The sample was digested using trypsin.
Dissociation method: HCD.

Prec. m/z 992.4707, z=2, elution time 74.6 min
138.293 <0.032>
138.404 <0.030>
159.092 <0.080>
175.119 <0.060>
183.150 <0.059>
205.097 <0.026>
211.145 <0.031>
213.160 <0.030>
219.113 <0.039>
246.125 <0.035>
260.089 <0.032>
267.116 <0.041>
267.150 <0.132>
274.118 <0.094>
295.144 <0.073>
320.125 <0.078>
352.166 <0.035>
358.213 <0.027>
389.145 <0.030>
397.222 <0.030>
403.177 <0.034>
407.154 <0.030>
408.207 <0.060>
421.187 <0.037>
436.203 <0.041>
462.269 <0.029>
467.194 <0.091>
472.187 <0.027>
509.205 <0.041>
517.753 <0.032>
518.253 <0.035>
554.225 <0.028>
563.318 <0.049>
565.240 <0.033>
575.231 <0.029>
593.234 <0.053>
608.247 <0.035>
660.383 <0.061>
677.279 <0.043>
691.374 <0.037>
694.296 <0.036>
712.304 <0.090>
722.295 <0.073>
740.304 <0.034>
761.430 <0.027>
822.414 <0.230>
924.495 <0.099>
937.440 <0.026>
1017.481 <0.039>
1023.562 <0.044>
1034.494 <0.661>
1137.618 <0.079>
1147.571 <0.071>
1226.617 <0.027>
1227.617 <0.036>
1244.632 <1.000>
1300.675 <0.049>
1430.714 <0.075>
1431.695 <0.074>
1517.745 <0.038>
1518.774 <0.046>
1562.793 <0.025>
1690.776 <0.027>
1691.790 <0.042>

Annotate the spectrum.
159.092 is imm(W) | 175.119 is y1 | 183.150 is int PI-CO | 205.097 is int FG | 211.145 is int PI | 246.125 is int SW-CO | 260.089 is int GDS | 267.150 is a2 | 274.118 is int SW | 295.144 is b2 | 320.125 is int FGD | 352.166 is b3 | 389.145 is int DSW | 397.222 is int WPI | 407.154 is int FGDS | 462.269 is y4 | 467.194 is b4 | 472.187 is int PDMQ | 517.753 is y9^2+ | 518.253 is y9^2+ isotope | 554.225 is b5 | 563.318 is y5 | 691.374 is y6 | 722.295 is b6-H2O | 740.304 is b6 | 822.414 is y7 | 937.440 is y8 | 1034.494 is y9 | 1147.571 is y10 | 1226.617 is y11-H2O | 1227.617 is y11-H2O isotope | 1244.632 is y11 | 1430.714 is y12 | 1517.745 is y13

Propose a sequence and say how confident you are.
1) FFGDSWPIPDMQTSSLR (99%)

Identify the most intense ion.
The identity of the m/z 1244.632 peak is y11: the last 11 residues (PIPDMQTSSLR), charge 1+.

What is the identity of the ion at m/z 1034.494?
m/z 1034.494 = y9; the last 9 residues (PDMQTSSLR), charge 1+.

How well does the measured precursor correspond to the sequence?
We calculate m/z 992.4671, so the error is +3.6 ppm.